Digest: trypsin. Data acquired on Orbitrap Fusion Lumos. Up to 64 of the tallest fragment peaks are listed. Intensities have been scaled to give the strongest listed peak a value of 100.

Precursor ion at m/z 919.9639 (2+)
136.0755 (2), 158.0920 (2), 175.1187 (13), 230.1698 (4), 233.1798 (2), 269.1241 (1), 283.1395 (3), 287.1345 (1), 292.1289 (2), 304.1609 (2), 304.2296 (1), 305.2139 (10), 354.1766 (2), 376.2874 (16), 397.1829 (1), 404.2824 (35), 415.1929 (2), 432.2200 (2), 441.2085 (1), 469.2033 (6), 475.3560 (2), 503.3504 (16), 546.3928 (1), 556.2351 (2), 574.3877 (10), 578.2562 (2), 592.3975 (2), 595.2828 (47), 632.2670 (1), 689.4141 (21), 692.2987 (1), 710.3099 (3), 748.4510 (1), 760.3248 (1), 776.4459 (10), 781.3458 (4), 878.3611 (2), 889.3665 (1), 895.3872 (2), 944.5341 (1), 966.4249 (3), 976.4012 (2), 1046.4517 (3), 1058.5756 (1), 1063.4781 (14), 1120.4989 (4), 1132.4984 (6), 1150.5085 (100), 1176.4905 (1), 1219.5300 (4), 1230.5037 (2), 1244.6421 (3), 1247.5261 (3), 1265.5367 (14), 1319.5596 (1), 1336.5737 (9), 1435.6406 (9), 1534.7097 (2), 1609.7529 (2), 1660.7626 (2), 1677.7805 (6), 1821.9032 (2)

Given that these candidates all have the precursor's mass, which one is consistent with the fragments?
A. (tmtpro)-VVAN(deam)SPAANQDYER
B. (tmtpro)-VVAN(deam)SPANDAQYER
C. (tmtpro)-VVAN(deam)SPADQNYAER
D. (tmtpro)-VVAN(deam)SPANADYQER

D, namely (tmtpro)-VVAN(deam)SPANADYQER. A count of matched b and y ions gives 16 for A, 19 for B, 15 for C and 21 for D.

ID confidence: secure, 99%
Peak labels:
immonium Y 136.08
y1-NH3 158.09
y1 175.12
int(PAN) 283.14
y2-NH3 287.13
int(YQ) 292.13
y2 304.16
intact tag 305.21
int(PANA) 354.18
a1 376.29
b1 404.28
y3-NH3 415.19
y3 432.22
int(PANAD) 469.20
a2 475.36
b2 503.35
a3 546.39
b3 574.39
y4-NH3 578.26
y4 595.28
int(PANADY) 632.27
b4 689.41
y5-H2O 692.30
y5 710.31
a5 748.45
b5 776.45
y6 781.35
y7-NH3 878.36
y7 895.39
b7 944.53
y8 966.42
y9-NH3 1046.45
b8 1058.58
y9 1063.48
y10-H2O 1132.50
y10 1150.51
b10 1244.64
y11-H2O 1247.53
y11 1265.54
y12 1336.57
y13 1435.64